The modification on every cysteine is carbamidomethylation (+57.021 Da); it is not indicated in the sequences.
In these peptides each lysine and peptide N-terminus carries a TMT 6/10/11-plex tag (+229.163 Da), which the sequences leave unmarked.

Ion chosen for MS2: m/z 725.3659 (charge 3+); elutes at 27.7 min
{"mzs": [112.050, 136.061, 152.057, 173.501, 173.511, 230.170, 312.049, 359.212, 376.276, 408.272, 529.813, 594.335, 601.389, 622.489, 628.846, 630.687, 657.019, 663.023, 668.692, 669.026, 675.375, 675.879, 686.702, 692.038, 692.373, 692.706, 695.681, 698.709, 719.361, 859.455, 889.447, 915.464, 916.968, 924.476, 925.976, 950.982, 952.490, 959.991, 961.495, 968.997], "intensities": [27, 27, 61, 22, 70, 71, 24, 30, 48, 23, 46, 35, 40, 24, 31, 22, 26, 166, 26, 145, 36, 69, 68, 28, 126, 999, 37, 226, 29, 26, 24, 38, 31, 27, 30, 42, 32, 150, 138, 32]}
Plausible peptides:
* EVKNEES(ph)EKEDA: probable, 90%
Calculated monoisotopic mass: 2173.0760 Da
Precursor error: -0.1 ppm
Bonds covered: 4 of 11
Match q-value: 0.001
Protein match: Large ribosomal subunit protein uL1m (MRPL1, Q9BYD6)
Protein positions: 314-325
Organism: Homo sapiens
Order taken from the database: V2-K3, N4-E5, S7-A12
Ions assigned:
- 230.17: cleaved tag
- 359.21: b1
- 408.27: b3²⁺
- 529.81: b5²⁺
- 594.34: b6²⁺
- 628.85: b7-H3PO4²⁺
- 692.71: parent-H3PO4³⁺
- 719.36: parent-H2O³⁺
- 859.46: y11-H3PO4²⁺
- 889.45: y6-H3PO4

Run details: organism=Homo sapiens. Experimental condition: material: pituitary tumour tissue; clinical group: non-functioning pituitary tumour; extract: TiO2 phosphopeptide enrichment; tmt channels: non-invasive/non-recurrent (126), invasive (127, 129), recurrent (130); fraction: bRPLC fraction 9. Protease: trypsin. For these measurements the instrument was LTQ Orbitrap and fragmentation was done by HCD.